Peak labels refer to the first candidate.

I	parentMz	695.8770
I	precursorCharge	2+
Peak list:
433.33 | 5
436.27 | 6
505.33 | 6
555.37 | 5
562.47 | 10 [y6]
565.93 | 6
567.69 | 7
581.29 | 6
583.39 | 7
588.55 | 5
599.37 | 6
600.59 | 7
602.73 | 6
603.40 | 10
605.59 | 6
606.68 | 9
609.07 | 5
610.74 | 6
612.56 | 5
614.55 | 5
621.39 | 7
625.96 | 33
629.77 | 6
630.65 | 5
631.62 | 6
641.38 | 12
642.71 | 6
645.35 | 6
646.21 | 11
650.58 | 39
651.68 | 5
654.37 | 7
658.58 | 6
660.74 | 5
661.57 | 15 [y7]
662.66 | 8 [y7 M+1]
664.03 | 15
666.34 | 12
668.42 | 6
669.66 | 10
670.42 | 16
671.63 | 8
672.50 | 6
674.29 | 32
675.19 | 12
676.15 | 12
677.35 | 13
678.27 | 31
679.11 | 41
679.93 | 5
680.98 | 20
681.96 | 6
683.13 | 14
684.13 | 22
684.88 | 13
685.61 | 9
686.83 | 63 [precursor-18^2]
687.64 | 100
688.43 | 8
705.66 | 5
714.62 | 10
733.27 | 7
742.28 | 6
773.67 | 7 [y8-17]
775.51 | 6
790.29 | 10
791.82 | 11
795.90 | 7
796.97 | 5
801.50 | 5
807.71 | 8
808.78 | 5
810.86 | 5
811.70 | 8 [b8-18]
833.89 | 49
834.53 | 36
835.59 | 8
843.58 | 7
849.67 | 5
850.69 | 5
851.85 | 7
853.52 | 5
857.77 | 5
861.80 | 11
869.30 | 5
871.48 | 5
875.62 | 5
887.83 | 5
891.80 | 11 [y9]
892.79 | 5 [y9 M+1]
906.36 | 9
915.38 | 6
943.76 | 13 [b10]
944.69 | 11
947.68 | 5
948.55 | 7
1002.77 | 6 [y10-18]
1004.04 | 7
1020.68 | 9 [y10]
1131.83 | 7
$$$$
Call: SVAIETEVGGTTVK
Confidence: 0.99
Could also be: none
Molecular formula: C59H103N15O23
Mass error: +3.1 ppm
Cleavages seen: 5 of 13
Stretches of unproven order: S1-I4, T6-E7, T11-K14

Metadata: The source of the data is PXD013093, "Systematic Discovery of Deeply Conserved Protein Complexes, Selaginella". In terms of species, the sample is from Selaginella moellendorffii. Experimental condition: run type: fraction series; material: green tissue; extract: native protein extract, size exclusion chromatography; fraction: SEC fraction 05. The sample was digested using trypsin. The instrument in this experiment was Orbitrap Fusion Lumos. Expect fragment mass errors of up to 0.5 m/z.